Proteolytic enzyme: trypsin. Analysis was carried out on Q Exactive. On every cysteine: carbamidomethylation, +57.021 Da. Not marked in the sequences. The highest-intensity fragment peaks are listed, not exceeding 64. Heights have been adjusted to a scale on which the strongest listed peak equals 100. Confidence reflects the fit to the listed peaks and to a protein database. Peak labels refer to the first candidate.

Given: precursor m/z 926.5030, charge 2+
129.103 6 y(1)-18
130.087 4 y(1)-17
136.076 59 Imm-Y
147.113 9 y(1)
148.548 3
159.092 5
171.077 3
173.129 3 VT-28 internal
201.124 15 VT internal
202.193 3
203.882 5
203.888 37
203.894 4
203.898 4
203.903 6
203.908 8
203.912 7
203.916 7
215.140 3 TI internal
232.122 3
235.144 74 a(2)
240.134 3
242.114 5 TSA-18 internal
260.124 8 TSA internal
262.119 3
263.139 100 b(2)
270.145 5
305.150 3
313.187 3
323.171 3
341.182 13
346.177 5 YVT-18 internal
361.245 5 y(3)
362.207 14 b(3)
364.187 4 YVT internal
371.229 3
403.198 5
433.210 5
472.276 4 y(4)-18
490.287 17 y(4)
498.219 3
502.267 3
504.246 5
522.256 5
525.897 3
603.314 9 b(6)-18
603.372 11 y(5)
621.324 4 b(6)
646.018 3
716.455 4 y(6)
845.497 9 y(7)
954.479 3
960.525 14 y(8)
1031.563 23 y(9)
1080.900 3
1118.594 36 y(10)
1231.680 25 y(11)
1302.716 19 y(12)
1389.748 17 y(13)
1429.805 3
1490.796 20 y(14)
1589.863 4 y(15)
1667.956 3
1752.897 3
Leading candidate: VYVTSALSADELLETIK
Confidence: 99%
Mods: none
Elemental formula: C83H138N18O29
Calculated mass: 1850.9877 Da
Mass error: +2.0 ppm
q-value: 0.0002
Measured neutral mass: 1850.991 Da
Order taken from the database: V1-Y2, T15-I16